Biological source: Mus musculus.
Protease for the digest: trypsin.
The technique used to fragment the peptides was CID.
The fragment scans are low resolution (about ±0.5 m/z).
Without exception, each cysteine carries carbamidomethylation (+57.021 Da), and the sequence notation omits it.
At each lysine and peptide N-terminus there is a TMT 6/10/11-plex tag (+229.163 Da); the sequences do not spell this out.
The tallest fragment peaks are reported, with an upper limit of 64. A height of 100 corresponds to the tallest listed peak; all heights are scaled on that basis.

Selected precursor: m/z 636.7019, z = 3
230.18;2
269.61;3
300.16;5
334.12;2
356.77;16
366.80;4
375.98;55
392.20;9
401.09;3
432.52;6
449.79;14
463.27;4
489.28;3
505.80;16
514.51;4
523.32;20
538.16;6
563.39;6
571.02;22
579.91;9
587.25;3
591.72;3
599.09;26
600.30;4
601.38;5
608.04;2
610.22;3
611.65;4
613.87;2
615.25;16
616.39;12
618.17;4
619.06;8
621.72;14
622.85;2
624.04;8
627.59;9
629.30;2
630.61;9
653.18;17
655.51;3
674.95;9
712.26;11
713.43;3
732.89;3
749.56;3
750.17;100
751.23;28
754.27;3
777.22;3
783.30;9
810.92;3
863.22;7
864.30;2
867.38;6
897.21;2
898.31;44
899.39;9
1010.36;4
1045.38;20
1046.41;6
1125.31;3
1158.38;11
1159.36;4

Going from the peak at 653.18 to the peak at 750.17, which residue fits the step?
They sit 96.99 apart, and that matches proline (P) (residue mass 97.05).

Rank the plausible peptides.
QAGLLADFIPDHLLR
Confidence: 0.99
Not ruled out: none in contention

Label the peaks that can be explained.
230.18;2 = ?
269.61;3 = y4++
300.16;5 = ?
334.12;2 = ?
356.77;16 = b5++
366.80;4 = ?
375.98;55 = y9+++ or y6++
392.20;9 = b6++
401.09;3 = ?
432.52;6 = ?
449.79;14 = b7++
463.27;4 = ?
489.28;3 = ?
505.80;16 = y8++
514.51;4 = ?
523.32;20 = b8++
538.16;6 = y4
563.39;6 = ?
571.02;22 = ?
579.91;9 = b9++
587.25;3 = ?
591.72;3 = ?
599.09;26 = b4 or y10++
600.30;4 = ?
601.38;5 = ?
608.04;2 = ?
610.22;3 = ?
611.65;4 = ?
613.87;2 = ?
615.25;16 = ?
616.39;12 = ?
618.17;4 = ?
619.06;8 = ?
621.72;14 = ?
622.85;2 = ?
624.04;8 = ?
627.59;9 = ?
629.30;2 = ?
630.61;9 = precursor-H2O+++
653.18;17 = y5
655.51;3 = ?
674.95;9 = ?
712.26;11 = b5
713.43;3 = b5 isotope
732.89;3 = ?
749.56;3 = ?
750.17;100 = y6
751.23;28 = y6 isotope
754.27;3 = b12++
777.22;3 = ?
783.30;9 = b6
810.92;3 = b13++
863.22;7 = ?
864.30;2 = ?
867.38;6 = b14++
897.21;2 = ?
898.31;44 = b7
899.39;9 = b7 isotope
1010.36;4 = y8
1045.38;20 = b8
1046.41;6 = b8 isotope
1125.31;3 = ?
1158.38;11 = b9
1159.36;4 = b9 isotope

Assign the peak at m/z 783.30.
Peak at m/z 783.30, assigned b6: the first 6 residues (QAGLLA), charge 1+.

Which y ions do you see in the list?
y4, y5, y6 and y8.

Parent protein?
Amino acid transporter heavy chain SLC3A2 (Slc3a2, P10852), residues 331 to 345.

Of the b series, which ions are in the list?
b5, b6, b7, b8, b9, b12, b13 and b14.